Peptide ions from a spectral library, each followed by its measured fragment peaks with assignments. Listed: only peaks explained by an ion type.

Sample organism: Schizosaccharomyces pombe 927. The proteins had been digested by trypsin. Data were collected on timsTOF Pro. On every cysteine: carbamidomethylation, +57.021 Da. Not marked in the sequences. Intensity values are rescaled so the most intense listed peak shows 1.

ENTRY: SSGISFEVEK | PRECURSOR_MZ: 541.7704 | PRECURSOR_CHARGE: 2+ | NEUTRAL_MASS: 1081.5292
214.0816 [0.049] (b(3)-H2O+)
249.1229 [0.016] (FE-CO internal)
258.1450 [0.048] (y(2)-H2O+)
276.1543 [0.047] (y(2)+)
277.1164 [0.015] (FE internal)
317.1835 [0.076] (a(4)+)
326.1684 [0.014] (y(5)++)
345.1768 [0.015] (b(4)+)
364.1514 [0.110] (SFE internal)
375.2265 [0.092] (y(3)+)
376.1866 [0.017] (FEV internal)
463.2214 [0.049] (SFEV internal)
486.2574 [0.088] (y(4)-H2O+)
504.2637 [0.117] (y(4)+)
532.7677 [0.024] (precursor-H2O++)
651.3344 [0.269] (y(5)+)
720.3552 [0.035] (y(6)-H2O+)
738.3668 [1.000] (y(6)+)
851.4536 [0.154] (y(7)+)
908.4752 [0.267] (y(8)+)
995.5005 [0.053] (y(9)+)
Match confidence: near certain, 99%

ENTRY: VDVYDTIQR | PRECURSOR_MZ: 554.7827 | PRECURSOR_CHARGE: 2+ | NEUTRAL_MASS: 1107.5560
215.1005 [0.023] (b(2)+)
279.0960 [0.029] (YD internal)
416.2617 [0.040] (y(3)+)
517.3081 [0.468] (y(4)+)
614.3215 [0.047] (y(5)-H2O+)
632.3364 [0.637] (y(5)+)
795.3991 [1.000] (y(6)+)
894.4708 [0.375] (y(7)+)
1009.4971 [0.376] (y(8)+)
Match confidence: near certain, 99%